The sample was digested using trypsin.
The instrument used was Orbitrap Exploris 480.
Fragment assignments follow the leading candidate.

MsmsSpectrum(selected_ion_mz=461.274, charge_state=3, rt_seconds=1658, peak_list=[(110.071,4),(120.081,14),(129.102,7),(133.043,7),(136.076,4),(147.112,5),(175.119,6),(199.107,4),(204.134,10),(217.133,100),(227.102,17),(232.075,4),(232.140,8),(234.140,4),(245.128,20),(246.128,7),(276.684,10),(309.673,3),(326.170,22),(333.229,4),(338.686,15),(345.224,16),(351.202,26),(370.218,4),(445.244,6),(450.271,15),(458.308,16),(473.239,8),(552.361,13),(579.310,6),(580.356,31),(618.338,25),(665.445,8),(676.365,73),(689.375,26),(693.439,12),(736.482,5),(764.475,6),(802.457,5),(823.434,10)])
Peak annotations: y1 (175.12); y2 (232.14); y3 (345.22); y4 (458.31); y5 (618.34); y5^2 (309.67); y6 (689.38); y7 (802.46); b4 (370.22); b5^2 (234.14); b6 (580.36); b7 (693.44); b8 (764.48); a6 (552.36); a7 (665.45); a8 (736.48); C(cam) immonium (133.04)
Peptide call: GRVGPLLAC(cam)LLGR 0.99
Mods: carbamidomethylation on C9; Monoisotopic mass: 1380.8024 Da; Share of listed intensity explained: 33%; Cleavages seen: 9 of 12; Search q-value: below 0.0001; Measured neutral mass: 1380.800 Da; Order taken from the database: G1-G4